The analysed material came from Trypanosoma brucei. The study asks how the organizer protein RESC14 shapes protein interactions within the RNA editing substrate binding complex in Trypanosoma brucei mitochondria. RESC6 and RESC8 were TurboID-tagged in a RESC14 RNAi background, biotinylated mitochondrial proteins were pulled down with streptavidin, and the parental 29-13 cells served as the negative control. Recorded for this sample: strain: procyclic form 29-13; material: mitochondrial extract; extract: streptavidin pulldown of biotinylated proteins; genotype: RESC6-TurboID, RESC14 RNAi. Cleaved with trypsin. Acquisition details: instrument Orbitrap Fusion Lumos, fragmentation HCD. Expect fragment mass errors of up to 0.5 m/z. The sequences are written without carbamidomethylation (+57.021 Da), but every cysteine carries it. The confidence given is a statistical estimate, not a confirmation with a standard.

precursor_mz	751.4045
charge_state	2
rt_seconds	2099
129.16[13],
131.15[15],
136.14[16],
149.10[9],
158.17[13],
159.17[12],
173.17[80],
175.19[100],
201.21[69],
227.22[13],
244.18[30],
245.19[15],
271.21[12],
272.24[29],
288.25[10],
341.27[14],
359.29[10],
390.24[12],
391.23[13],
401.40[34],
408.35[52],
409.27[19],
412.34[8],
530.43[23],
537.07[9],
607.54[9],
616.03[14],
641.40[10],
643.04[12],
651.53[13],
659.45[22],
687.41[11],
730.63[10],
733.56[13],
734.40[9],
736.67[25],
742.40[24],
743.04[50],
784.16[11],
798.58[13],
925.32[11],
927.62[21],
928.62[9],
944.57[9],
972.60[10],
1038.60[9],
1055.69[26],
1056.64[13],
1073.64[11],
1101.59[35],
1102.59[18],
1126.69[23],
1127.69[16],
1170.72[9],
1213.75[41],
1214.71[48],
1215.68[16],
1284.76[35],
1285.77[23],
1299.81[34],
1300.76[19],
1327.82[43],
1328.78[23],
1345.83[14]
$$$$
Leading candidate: SLASAQEREELLR [99%]
Modified residues: none
Elemental formula: C62H108N20O23
Monoisotopic mass: 1500.7896 Da
Bond coverage: 11 of 12
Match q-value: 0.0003
Neutral mass: 1500.794 Da
Residues the ladder does not order: S1-L2
What each peak is: 158.17 = y(1)-NH3, 173.17 = a(2), 175.19 = y(1), 201.21 = b(2), 244.18 = a(3), 271.21 = y(2)-NH3, 272.24 = b(3), 288.25 = y(2), 341.27 = b(4)-H2O, 359.29 = b(4), 401.40 = y(3), 408.35 = y(6)++, 412.34 = b(5)-H2O, 530.43 = y(4), 537.07 = y(8)++, 616.03 = y(10)++, 641.40 = y(5)-H2O, 651.53 = y(11)++, 659.45 = y(5), 687.41 = b(7), 742.40 = parent-H2O++, 944.57 = y(7), 972.60 = b(9), 1073.64 = a(10), 1101.59 = b(10), 1102.59 = b(10) M+1, 1126.69 = y(9)-NH3, 1127.69 = y(9)-NH3 M+1, 1214.71 = b(11), 1215.68 = b(11) M+1, 1284.76 = y(11)-NH3, 1285.77 = y(11)-NH3 M+1, 1327.82 = b(12), 1328.78 = b(12) M+1